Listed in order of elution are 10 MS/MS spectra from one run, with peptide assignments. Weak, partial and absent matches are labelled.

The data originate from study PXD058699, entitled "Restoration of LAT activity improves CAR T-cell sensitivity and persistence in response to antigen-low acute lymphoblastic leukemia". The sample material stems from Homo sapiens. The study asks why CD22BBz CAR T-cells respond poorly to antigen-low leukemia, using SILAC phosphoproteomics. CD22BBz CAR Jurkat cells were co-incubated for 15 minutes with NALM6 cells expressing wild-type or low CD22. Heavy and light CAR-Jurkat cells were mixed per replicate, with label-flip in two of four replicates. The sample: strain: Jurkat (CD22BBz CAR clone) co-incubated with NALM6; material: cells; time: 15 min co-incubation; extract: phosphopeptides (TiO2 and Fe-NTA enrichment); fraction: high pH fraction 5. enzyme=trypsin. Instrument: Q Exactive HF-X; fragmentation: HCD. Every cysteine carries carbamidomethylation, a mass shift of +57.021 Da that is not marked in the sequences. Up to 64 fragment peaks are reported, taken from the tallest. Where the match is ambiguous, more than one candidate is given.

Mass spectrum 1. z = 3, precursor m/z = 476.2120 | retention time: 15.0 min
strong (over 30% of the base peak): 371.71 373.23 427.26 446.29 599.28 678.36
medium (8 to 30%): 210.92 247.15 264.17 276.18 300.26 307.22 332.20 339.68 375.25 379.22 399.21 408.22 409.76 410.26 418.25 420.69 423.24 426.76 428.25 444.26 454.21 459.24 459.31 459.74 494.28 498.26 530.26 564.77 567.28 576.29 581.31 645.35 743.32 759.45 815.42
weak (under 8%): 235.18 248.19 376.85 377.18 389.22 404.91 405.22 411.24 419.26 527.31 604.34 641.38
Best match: ISS[Phospho]PM[Oxidation]HPSAGGQR[Label:13C(6)]
Certainty: good, 95%
Other candidates: none found
Mass error: -1.8 ppm
Backbone bonds with an ion: 6 of 12
Explained peaks: 423.24: y4+; 494.28: y5+; 581.31: y6+; 678.36: y7+; 339.68: y7++; 815.42: y8+; 408.22: y8++; 530.26: y10++; 399.21: y8-H2O++; 498.26: y10-CH4SO++; 564.77: y11-H3PO4++

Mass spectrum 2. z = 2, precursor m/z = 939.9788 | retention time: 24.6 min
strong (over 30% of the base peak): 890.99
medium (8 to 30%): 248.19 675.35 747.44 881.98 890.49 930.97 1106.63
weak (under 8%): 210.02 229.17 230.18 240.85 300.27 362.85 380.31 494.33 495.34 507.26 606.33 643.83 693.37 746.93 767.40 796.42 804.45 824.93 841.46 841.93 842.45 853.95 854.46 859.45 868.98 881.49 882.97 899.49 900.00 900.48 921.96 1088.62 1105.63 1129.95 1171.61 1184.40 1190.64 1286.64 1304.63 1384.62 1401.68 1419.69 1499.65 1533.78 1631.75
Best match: TADGR[Label:13C(6)]VS[Phospho]PAGGTLDDK[Label:2H(4)]PK[Label:2H(4)]
Certainty: good, 95%
Other candidates: TADGR[Label:13C(6)]VSPAGGT[Phospho]LDDK[Label:2H(4)]PK[Label:2H(4)] - speculative, 5%
Localization is not certain.
Mass error: -0.0 ppm
Backbone bonds with an ion: 8 of 17
Explained peaks (best match): 248.19: y2+; 380.31: y3+; 495.34: y4+; 1106.63: y11+; 796.42: y15++; 853.95: y16++; 507.26: b5+; 606.33: b6+; 1384.62: b14+; 1499.65: b15+; 1631.75: b16+; 230.18: y2-H2O+; 1088.62: y11-H2O+; 747.44: y15-H3PO4++; 675.35: b7-H3PO4+; 1171.61: b13-H3PO4+; 1286.64: b14-H3PO4+; 643.83: b14-H3PO4++; 1401.68: b15-H3PO4+; 1533.78: b16-H3PO4+; 767.40: b16-H3PO4++; 890.99: precursor-H3PO4++; 930.97: precursor-H2O++; 854.46: y16++ 13C

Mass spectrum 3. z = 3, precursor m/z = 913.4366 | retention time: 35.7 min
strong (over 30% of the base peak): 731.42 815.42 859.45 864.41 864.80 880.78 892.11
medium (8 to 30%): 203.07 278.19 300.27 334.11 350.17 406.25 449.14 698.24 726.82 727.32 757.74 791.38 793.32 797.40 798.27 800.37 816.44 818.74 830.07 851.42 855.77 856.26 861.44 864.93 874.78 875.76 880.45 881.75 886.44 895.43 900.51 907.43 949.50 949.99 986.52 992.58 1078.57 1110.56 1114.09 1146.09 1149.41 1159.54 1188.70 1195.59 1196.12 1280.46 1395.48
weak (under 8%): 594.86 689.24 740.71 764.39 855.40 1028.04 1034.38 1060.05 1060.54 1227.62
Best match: SVYATM[Oxidation]GDHENR[Label:13C(6)]S[Phospho]PVK[Label:2H(4)]EPVEQPR[Label:13C(6)]
Certainty: firm, 99%
Other candidates: none found
Mass error: +0.3 ppm
Backbone bonds with an ion: 7 of 22
Explained peaks: 278.19: y2+; 406.25: y3+; 731.42: y6+; 992.58: y8+; 1188.70: y10+; 594.86: y10++; 816.44: y13++; 350.17: b3+; 900.51: y15-H3PO4++; 986.52: y17-H3PO4++; 1060.05: y18-H3PO4++; 1110.56: y19-H3PO4++; 1146.09: y20-H3PO4++; 1227.62: y21-H3PO4++; 726.82: b13-H3PO4++; 880.78: precursor-H3PO4+++; 907.43: precursor-H2O+++; 727.32: b13-H3PO4++ 13C

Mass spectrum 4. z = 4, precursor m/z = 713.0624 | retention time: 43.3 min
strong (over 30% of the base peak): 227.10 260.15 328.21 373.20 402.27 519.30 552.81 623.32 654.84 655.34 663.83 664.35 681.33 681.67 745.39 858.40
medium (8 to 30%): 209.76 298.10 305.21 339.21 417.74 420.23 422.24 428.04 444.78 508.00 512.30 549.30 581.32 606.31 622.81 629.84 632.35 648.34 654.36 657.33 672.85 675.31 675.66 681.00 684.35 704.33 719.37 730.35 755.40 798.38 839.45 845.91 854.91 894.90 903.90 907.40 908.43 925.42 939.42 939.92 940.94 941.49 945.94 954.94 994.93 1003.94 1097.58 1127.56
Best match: R[Label:13C(6)]R[Label:13C(6)]EEGPPPPS[Phospho]PDGAS[Phospho]SDAEPEPPSGR[Label:13C(6)]
Certainty: tentative, 50%
Other candidates: R[Label:13C(6)]R[Label:13C(6)]EEGPPPPS[Phospho]PDGASS[Phospho]DAEPEPPSGR[Label:13C(6)] - speculative, 35%
Localization is not certain.
Explained peaks (best match): 422.24: y4+; 519.30: y5+; 260.15: y5++; 648.34: y6+; 745.39: y7+; 373.20: y7++; 417.74: b7++; 704.33: b12++; 1097.58: b10-H3PO4+; 549.30: b10-H3PO4++; 655.34: b12-H3PO4++; 719.37: b14-H3PO4++; 903.90: b17-H3PO4++; 1003.94: b19-H3PO4++

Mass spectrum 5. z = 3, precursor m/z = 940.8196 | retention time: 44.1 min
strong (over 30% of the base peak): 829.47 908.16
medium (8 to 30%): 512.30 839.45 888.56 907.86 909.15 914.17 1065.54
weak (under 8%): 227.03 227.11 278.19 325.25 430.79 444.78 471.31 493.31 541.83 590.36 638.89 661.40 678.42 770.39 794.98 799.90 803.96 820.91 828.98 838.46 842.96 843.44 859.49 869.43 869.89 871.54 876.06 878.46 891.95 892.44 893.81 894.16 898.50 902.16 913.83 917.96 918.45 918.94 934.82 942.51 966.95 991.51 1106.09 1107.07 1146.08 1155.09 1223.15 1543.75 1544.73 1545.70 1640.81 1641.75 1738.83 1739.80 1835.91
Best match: R[Label:13C(6)]R[Label:13C(6)]PGAQPLPPPPPSQS[Phospho]PEPTEPHPR[Label:13C(6)]
Certainty: good, 85%
Other candidates: none found
Mass error: +0.1 ppm
Backbone bonds with an ion: 11 of 24
Explained peaks: 278.19: y2+; 512.30: y4+; 839.45: y7+; 1065.54: y9+; 1641.75: y14+; 966.95: y17++; 325.25: b2+; 678.42: b6+; 888.56: b8+; 444.78: b8++; 493.31: b9++; 541.83: b10++; 590.36: b11++; 638.89: b12++; 878.46: b16++; 991.51: b18++; 1155.09: b21++; 1543.75: y14-H3PO4+; 1640.81: y15-H3PO4+; 820.91: y15-H3PO4++; 869.43: y16-H3PO4++; 661.40: b6-NH3+; 871.54: b8-NH3+; 829.47: b16-H3PO4++; 942.51: b18-H3PO4++; 1106.09: b21-H3PO4++; 1146.08: b21-H2O++; 1223.15: b23-H3PO4++; 908.16: precursor-H3PO4+++; 934.82: precursor-H2O+++

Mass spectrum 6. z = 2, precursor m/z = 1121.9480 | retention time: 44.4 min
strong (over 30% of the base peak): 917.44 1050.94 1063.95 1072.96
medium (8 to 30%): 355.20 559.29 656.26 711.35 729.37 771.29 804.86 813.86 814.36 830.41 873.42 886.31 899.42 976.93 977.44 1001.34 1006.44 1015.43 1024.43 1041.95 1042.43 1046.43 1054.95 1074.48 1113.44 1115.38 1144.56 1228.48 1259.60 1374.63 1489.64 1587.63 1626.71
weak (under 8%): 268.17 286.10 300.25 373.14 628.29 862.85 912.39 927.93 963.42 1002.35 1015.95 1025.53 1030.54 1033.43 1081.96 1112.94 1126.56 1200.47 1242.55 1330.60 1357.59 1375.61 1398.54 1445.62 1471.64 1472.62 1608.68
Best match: DSTSQHDDDNISTTS[Phospho]GFSSR[Label:13C(6)]
Certainty: fair, 80%
Other candidates: DSTSQHDDDNISTT[Phospho]SGFSSR[Label:13C(6)] - speculative, 10%
Localization is not certain.
Explained peaks (best match): 268.17: y2+; 355.20: y3+; 559.29: y5+; 1015.43: y9+; 1242.55: y11+; 1357.59: y12+; 1472.62: y13+; 1587.63: y14+; 862.85: y15++; 656.26: b6+; 771.29: b7+; 886.31: b8+; 1001.34: b9+; 1115.38: b10+; 1228.48: b11+; 729.37: y7-H3PO4+; 830.41: y8-H3PO4+; 917.44: y9-H3PO4+; 1030.54: y10-H3PO4+; 1144.56: y11-H3PO4+; 1259.60: y12-H3PO4+; 1374.63: y13-H3PO4+; 1489.64: y14-H3PO4+; 1626.71: y15-H3PO4+; 813.86: y15-H3PO4++; 286.10: b3-H2O+; 373.14: b4-H2O+; 1398.54: b13-H2O+; 1200.47: a11+; 1072.96: precursor-H3PO4++; 1112.94: precursor-H2O++; 1113.44: precursor-NH3++; 814.36: y15-H3PO4++ 13C

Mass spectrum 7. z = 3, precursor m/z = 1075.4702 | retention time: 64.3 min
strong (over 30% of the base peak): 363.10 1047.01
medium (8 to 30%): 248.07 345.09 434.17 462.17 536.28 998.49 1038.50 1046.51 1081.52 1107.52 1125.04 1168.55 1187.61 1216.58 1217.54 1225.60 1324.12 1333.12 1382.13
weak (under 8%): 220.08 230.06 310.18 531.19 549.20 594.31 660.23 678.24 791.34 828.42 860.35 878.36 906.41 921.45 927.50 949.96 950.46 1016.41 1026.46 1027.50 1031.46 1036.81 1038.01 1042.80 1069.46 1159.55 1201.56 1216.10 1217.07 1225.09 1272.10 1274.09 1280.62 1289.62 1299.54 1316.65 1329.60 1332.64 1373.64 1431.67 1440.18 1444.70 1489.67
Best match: CSDVSELSSS[Phospho]PPGPYHQEPYVCK[Label:2H(4)]PEER[Label:13C(6)]
Certainty: firm, 98%
Other candidates: none found
Mass error: +0.5 ppm
Backbone bonds with an ion: 18 of 26
Explained peaks: 310.18: y2+; 536.28: y4+; 828.42: y6+; 927.50: y7+; 1187.61: y9+; 594.31: y9++; 1316.65: y10+; 1444.70: y11+; 921.45: y14++; 949.96: y15++; 998.49: y16++; 1047.01: y17++; 1217.54: y20++; 1274.09: y21++; 1382.13: y23++; 1431.67: y24++; 248.07: b2+; 363.10: b3+; 462.17: b4+; 549.20: b5+; 678.24: b6+; 878.36: b8+; 1038.01: y17-H2O++; 1038.50: y17-NH3++; 1081.52: y18-H3PO4++; 1125.04: y19-H3PO4++; 1168.55: y20-H3PO4++; 1225.09: y21-H3PO4++; 1289.62: y22-H3PO4++; 1329.60: y22-H2O++; 1333.12: y23-H3PO4++; 1440.18: y25-H3PO4++; 230.06: b2-H2O+; 345.09: b3-H2O+; 531.19: b5-H2O+; 660.23: b6-H2O+; 860.35: b8-H2O+; 220.08: a2+; 434.17: a4+; 1042.80: precursor-H3PO4+++; 1069.46: precursor-H2O+++; 950.46: y15++ 13C; 1225.60: y21-H3PO4++ 13C

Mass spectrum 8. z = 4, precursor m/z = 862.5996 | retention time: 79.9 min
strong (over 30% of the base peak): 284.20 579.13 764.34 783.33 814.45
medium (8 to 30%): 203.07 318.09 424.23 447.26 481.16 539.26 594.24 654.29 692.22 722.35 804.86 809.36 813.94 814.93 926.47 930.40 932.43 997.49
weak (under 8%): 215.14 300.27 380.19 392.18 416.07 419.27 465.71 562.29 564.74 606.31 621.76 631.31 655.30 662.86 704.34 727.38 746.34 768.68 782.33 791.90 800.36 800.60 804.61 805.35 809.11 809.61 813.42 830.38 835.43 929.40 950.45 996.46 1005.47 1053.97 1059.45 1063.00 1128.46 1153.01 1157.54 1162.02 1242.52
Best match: ELHENVLDK[Label:2H(4)]ELEENDS[Phospho]ENS[Phospho]EFEDDGSEK[Label:2H(4)]
Certainty: firm, 99%
Other candidates: none found
Mass error: +0.2 ppm
Backbone bonds with an ion: 14 of 27
Explained peaks: 424.23: y4+; 539.26: y5+; 654.29: y6+; 783.33: y7+; 930.40: y8+; 465.71: y8++; 1059.45: y9+; 380.19: b3+; 722.35: b6+; 835.43: b7+; 950.45: b8+; 606.31: b10++; 662.86: b11++; 727.38: b12++; 791.90: b13++; 1128.46: y10-H3PO4+; 564.74: y10-H3PO4++; 1242.52: y11-H3PO4+; 621.76: y11-H3PO4++; 704.34: b6-H2O+; 1005.47: b17-H3PO4++; 215.14: a2+

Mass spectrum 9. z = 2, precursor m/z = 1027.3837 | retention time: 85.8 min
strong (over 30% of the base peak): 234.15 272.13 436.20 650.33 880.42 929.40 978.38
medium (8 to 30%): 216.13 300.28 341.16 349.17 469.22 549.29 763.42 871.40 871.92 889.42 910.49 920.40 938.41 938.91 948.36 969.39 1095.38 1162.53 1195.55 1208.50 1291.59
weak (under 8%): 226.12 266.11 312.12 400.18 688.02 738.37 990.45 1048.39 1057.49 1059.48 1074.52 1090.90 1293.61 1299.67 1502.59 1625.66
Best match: RDS[Phospho]QS[Phospho]S[Phospho]NEFLTISDSK
Certainty: good, 90%
Other candidates: none found
Mass error: +2.4 ppm
Backbone bonds with an ion: 8 of 15
Explained peaks: 234.15: y2+; 349.17: y3+; 436.20: y4+; 549.29: y5+; 650.33: y6+; 763.42: y7+; 910.49: y8+; 272.13: b2+; 216.13: y2-H2O+; 341.16: b3-H3PO4+; 469.22: b4-H3PO4+; 978.38: precursor-H3PO4++

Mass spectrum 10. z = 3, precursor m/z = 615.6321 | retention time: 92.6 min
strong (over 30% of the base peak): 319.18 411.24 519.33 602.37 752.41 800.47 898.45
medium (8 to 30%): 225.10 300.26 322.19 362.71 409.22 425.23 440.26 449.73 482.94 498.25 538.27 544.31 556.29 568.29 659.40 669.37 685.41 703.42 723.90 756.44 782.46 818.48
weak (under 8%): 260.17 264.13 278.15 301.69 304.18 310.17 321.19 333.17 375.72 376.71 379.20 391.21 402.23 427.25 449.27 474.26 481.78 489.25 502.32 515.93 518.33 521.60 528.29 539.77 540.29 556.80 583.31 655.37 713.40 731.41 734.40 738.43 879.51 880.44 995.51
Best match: ALHSFIT[Phospho]PPTT[Phospho]PQLR[Label:13C(6)]
Certainty: firm, 99%
Other candidates: none found
Mass error: +0.8 ppm
Backbone bonds with an ion: 7 of 14
Explained peaks: 519.33: y4+; 260.17: y4++; 898.45: y7+; 449.73: y7++; 995.51: y8+; 498.25: y8++; 322.19: b3+; 409.22: b4+; 556.29: b5+; 669.37: b6+; 602.37: y5-H3PO4+; 301.69: y5-H3PO4++; 703.42: y6-H3PO4+; 800.47: y7-H3PO4+; 880.44: y7-H2O+; 449.27: y8-H3PO4++; 489.25: y8-H2O++; 539.77: y9-H3PO4++; 304.18: b3-H2O+; 391.21: b4-H2O+; 538.27: b5-H2O+; 752.41: b7-H3PO4+; 376.71: b7-H3PO4++; 425.23: b8-H3PO4++; 528.29: a5+; 225.10: internal-HS